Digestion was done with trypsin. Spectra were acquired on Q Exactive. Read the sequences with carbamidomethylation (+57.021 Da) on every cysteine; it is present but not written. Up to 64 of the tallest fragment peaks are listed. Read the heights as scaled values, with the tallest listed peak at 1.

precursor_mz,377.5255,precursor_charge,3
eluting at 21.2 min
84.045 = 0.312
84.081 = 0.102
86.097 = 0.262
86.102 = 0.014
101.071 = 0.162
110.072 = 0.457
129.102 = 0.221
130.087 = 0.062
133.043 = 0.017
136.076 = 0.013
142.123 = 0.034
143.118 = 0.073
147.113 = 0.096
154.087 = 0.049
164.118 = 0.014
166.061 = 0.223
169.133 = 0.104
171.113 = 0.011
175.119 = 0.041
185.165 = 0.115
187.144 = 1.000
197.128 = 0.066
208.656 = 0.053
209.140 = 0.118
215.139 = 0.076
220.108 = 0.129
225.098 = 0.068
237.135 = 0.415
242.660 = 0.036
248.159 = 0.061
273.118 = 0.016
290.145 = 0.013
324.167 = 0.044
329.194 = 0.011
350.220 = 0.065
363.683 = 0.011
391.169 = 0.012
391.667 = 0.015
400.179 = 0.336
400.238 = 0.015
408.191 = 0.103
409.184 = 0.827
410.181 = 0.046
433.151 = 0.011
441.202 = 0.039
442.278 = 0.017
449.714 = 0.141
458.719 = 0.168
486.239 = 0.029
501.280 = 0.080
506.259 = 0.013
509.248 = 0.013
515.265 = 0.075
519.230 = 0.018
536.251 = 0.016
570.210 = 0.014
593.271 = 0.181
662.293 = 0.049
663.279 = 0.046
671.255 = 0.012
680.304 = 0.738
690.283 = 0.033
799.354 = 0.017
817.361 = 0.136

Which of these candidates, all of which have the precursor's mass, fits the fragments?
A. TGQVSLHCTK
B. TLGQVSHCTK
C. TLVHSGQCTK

Select C (TLVHSGQCTK).

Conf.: near certain, 99%
Explained peaks:
187.144	a2
409.184	y7++
680.304	y6
110.072	Imm-H
237.135	int. VH
400.179	y7-H2O++
84.045	Imm-Q-NH3
86.097	Imm-L/I
129.102	y1-H2O
593.271	y5
458.719	y8++
101.071	Imm-Q
449.714	y8-H2O++
817.361	y7
209.140	int. VH-CO
408.191	y3
84.081	Imm-K-NH3
147.113	y1
215.139	b2
515.265	y9++
225.098	int. HS
197.128	b2-H2O
350.220	int. LVH
130.087	y1-NH3
248.159	y2
662.293	y6-H2O
663.279	y6-NH3
410.181	int. HSGQ
324.167	int. VHS
133.043	Imm-C(cam)
799.354	y7-H2O
536.251	y4
273.118	int. SGQ
506.259	y9-H2O++
391.169	y3-NH3
433.151	int. SGQC